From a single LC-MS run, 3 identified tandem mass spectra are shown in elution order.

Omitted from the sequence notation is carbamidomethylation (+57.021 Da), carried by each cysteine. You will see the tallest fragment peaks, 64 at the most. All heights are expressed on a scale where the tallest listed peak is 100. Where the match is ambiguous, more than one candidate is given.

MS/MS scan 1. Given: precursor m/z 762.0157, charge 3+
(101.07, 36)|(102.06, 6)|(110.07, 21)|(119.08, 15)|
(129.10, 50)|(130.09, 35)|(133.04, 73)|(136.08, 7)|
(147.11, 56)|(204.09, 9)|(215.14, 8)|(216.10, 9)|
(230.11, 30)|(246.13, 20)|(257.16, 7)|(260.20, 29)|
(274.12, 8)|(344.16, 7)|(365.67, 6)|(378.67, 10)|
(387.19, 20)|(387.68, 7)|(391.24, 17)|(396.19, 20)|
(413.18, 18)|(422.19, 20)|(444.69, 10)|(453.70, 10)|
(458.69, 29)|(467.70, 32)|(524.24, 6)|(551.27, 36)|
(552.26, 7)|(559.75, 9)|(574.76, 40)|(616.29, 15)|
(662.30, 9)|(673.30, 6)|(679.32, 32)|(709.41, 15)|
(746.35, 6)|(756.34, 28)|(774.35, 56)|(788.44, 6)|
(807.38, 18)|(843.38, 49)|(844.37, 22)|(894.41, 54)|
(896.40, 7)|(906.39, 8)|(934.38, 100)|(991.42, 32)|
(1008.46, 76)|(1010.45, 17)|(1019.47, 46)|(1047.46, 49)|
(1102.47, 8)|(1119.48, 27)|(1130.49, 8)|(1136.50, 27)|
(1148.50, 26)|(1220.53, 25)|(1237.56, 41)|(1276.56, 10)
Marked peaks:
147.11 y1
260.20 y2
391.24 y3
551.27 y4
679.32 y5
807.38 y6
894.41 y7
1008.46 y8
1237.56 y10
274.12 b2
616.29 b5
673.30 b6
774.35 b7
387.68 b7++
934.38 b8
467.70 b8++
1047.46 b9
524.24 b9++
1148.50 b10
574.76 b10++
129.10 y1-H2O
130.09 y1-NH3
662.30 y5-NH3
991.42 y8-NH3
1119.48 y9-NH3
559.75 y9-H2O++
1220.53 y10-NH3
378.67 b7-H2O++
458.69 b8-H2O++
133.04 a1
246.13 a2
906.39 a8
1019.47 a9
756.34 prec-NH3+++
215.14 int IT
216.10 int SQ
230.11 int TQ
344.16 int TQN
101.07 immonium Q
102.06 immonium E
Best candidate: CLRGEGTCITQNSQQCMLK
How sure: 0.99
Other contenders: none found
Backbone bonds with an ion: 15 of 18
Organism: Homo sapiens
Order taken from the database: C1-L2, R3-E5

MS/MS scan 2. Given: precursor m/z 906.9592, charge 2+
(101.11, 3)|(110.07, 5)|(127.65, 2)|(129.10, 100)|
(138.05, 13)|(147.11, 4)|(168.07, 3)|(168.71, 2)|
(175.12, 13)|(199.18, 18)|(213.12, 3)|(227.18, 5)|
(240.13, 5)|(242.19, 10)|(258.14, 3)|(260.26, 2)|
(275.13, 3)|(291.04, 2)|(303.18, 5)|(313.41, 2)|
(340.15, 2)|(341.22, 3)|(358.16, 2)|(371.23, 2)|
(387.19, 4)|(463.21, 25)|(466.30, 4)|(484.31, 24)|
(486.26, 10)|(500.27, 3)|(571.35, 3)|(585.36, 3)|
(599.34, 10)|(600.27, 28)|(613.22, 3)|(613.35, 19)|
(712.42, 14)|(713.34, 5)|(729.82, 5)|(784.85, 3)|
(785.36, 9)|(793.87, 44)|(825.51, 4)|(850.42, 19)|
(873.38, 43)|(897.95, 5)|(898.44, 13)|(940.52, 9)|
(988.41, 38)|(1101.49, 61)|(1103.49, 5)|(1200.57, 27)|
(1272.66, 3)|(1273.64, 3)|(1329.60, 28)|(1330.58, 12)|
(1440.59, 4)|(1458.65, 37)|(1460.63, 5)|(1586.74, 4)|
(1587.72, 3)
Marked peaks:
175.12 y1
303.18 y2
463.21 y3
600.27 y4
713.34 y5
873.38 y6
988.41 y7
1101.49 y8
1200.57 y9
1329.60 y10
1458.65 y11
729.82 y11++
1586.74 y12
793.87 y12++
850.42 y13++
227.18 b2
484.31 b4
613.35 b5
712.42 b6
825.51 b7
785.36 y12-NH3++
466.30 b4-H2O
199.18 a2
585.36 a5
897.95 prec-H2O++
898.44 prec-NH3++
240.13 int KE-H2O
242.19 int LK
258.14 int KE
358.16 int EEV
371.23 int LKE
387.19 int KEE
486.26 int KEEV
500.27 int LKEE
101.11 immonium K
110.07 immonium H
Best candidate: LLKEEVLDCLHCQR
How sure: 0.99
Other contenders: none found
Backbone bonds with an ion: 13 of 13
Organism: Homo sapiens
Order taken from the database: none

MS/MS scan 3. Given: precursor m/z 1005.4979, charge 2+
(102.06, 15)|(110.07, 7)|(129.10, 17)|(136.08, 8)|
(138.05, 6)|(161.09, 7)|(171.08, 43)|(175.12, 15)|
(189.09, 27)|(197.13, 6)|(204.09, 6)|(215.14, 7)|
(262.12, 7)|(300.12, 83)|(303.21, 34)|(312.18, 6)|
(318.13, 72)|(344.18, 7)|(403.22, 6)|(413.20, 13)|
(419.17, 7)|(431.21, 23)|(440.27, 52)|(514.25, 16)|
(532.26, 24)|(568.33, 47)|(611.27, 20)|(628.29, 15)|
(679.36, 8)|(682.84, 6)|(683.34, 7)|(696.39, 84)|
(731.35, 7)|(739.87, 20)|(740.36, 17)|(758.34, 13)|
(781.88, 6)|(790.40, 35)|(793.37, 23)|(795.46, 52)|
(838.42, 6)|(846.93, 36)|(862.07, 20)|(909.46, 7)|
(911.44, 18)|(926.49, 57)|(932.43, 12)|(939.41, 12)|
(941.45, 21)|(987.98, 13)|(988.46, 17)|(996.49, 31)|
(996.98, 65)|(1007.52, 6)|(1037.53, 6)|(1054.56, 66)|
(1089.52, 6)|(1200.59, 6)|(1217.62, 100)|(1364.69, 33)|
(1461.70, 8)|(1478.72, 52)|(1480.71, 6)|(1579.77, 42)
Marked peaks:
303.21 y2
440.27 y3
568.33 y4
696.39 y5
795.46 y6
926.49 y7
1054.56 y8
1217.62 y9
1364.69 y10
682.84 y10++
1478.72 y11
739.87 y11++
1579.77 y12
790.40 y12++
846.93 y13++
911.44 y14++
189.09 b2
318.13 b3
431.21 b4
532.26 b5
793.37 b7
932.43 b15++
129.10 y1-H2O
679.36 y5-NH3
909.46 y7-NH3
1037.53 y8-NH3
1200.59 y9-NH3
1461.70 y11-NH3
731.35 y11-NH3++
781.88 y12-NH3++
838.42 y13-NH3++
171.08 b2-H2O
300.12 b3-H2O
413.20 b4-H2O
514.25 b5-H2O
628.29 b6-H2O
939.41 b8-NH3
161.09 a2
403.22 a4
996.49 prec-H2O++
996.98 prec-NH3++
197.13 int LT-H2O
215.14 int LT
262.12 int NF
344.18 int TEL
102.06 immonium E
110.07 immonium H
136.08 immonium Y
683.34 y10++ 13C
Best candidate: STELTNFYQMVQQHRK
How sure: 0.99
Other contenders: none found
Backbone bonds with an ion: 14 of 15
Organism: Homo sapiens
Order taken from the database: S1-T2

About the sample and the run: The specimen is from Homo sapiens. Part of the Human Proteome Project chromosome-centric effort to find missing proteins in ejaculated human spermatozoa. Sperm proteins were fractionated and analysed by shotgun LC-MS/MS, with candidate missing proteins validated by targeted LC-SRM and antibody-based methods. Digest: trypsin. The technique used to fragment the peptides was HCD.